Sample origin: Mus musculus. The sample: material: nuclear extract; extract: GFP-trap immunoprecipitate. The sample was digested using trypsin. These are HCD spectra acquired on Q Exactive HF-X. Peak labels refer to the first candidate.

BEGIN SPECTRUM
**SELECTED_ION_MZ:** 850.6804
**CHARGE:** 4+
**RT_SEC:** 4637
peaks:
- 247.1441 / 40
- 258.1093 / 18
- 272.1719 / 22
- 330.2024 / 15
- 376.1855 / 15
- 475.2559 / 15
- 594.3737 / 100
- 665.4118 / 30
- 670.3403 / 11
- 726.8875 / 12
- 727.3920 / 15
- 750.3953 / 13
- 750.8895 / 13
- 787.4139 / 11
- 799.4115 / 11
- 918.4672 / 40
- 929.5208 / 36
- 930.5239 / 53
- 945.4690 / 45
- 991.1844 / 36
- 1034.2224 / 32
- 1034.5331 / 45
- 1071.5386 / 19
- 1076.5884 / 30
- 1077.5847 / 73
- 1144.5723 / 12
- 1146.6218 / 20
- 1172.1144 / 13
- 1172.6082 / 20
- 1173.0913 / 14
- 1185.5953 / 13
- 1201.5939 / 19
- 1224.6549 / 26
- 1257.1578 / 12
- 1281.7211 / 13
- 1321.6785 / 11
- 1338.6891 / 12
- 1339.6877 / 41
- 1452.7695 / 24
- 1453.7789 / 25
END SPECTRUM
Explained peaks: y6++ (330.20) | y14++ (787.41) | y20++ (1172.11) | y22++ (1257.16) | y23++ (1321.68) | y20++ M+1 (1172.61)
First choice: TAQETVQEGIFEKHLDDLISIEEDAGTRVR [0.60]; alternatively something unlisted [0.40]
Precursor neutral mass: 3398.692 Da
Apparently also in the isolation window: VFLDFFTYAPPKPR, charge 2, m/z 849.46; its peaks: b2+ (247.14) | y2+ (272.17) | b4+ (475.26) | y5+ (594.37) | y6+ (665.41) | y8+ (929.52) | y9+ (1076.59) | b10+ (1201.59) | y11+ (1338.69)